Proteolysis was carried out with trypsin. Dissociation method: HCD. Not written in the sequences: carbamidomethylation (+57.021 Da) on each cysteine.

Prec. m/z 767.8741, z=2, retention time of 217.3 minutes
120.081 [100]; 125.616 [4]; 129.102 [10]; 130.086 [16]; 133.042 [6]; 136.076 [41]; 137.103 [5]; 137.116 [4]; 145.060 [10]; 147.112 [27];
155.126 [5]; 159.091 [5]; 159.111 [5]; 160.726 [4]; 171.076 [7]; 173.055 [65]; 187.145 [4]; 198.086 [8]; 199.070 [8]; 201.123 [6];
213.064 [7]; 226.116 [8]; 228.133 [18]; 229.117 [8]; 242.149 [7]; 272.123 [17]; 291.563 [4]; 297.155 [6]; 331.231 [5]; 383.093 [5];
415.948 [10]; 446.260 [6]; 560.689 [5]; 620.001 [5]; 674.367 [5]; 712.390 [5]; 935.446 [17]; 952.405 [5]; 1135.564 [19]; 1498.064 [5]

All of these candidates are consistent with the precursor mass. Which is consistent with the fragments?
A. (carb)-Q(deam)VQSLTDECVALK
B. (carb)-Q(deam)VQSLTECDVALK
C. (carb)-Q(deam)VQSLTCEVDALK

C
The matched b and y ions number 6 for A, 6 for B and 8 for C.

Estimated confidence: 0.99
Fragment matches:
m/z 173.055: b1
m/z 147.112: y1
m/z 1135.564: y10
m/z 272.123: b2
m/z 935.446: y8
m/z 130.086: y1-NH3
m/z 145.060: a1
m/z 129.102: y1-H2O
m/z 446.260: y4
m/z 133.042: imm(C(cam))
m/z 331.231: y3
m/z 674.367: y6